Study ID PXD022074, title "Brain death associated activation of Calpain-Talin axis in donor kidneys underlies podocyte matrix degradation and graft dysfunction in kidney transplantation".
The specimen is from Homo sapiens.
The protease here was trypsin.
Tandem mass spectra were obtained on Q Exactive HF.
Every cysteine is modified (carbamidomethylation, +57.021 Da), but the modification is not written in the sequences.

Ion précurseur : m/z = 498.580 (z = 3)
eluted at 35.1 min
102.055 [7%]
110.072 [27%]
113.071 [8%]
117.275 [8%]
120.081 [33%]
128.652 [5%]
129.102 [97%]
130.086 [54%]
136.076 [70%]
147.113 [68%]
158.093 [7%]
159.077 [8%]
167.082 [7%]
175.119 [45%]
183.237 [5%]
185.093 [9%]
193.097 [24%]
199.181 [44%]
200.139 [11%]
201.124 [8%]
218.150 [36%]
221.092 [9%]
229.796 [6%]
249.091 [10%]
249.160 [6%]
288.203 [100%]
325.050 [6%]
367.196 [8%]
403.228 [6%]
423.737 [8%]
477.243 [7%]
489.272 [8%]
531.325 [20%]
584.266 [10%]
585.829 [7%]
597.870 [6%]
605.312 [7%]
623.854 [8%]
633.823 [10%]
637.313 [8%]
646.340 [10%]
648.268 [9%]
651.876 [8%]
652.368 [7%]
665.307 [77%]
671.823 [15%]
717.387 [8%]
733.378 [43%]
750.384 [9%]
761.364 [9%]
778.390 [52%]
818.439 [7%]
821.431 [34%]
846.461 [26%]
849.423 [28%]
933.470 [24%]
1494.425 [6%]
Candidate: M[Oxidation]ENGSILSDKDLR [confident]
Mods: oxidation on M1 | Molecular formula: C60H104N18O24S | Share of listed intensity explained: 26% | Backbone bonds with an ion: 7 of 12 | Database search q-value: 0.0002
Identified fragments: 102.06 -> imm E, 158.09 -> y1-NH3, 175.12 -> y1, 249.09 -> a2, 288.20 -> y2, 367.20 -> y6(2+), 403.23 -> y3, 423.74 -> y7(2+), 531.33 -> y4, 584.27 -> b6-CH4SO, 646.34 -> y5, 648.27 -> b6, 733.38 -> y6, 761.36 -> b7, 846.46 -> y7